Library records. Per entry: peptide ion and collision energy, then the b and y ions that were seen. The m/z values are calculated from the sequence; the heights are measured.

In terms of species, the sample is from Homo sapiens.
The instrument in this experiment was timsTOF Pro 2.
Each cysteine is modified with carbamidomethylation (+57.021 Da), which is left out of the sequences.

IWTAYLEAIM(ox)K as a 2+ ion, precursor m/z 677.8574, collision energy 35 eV
300.171 | 999 b2
401.218 | 477 b3
472.255 | 310 b4
478.269 | 243 y4
607.312 | 167 y5
635.319 | 108 b5
720.396 | 254 y6
877.445 | 69 b7
883.459 | 169 y7
954.496 | 117 y8
1055.544 | 216 y9
1241.624 | 177 y10

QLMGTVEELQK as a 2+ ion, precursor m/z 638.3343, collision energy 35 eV
242.150 | 689 b2
275.171 | 625 y2
373.190 | 324 b3
388.255 | 345 y3
517.298 | 935 y4
630.328 | 999 b6
646.341 | 389 y5
745.409 | 345 y6
846.457 | 540 y7
888.413 | 310 b8
903.478 | 669 y8
1001.497 | 275 b9
1034.519 | 289 y9

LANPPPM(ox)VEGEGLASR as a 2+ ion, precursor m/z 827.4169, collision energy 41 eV
299.171 | 314 b3
493.277 | 775 b5
503.294 | 775 y5
632.336 | 533 y6
689.358 | 903 y7
737.365 | 999 b7
818.400 | 471 y8
917.469 | 56 y9
1064.504 | 421 y10
1208.562 | 174 b12
1258.610 | 483 y12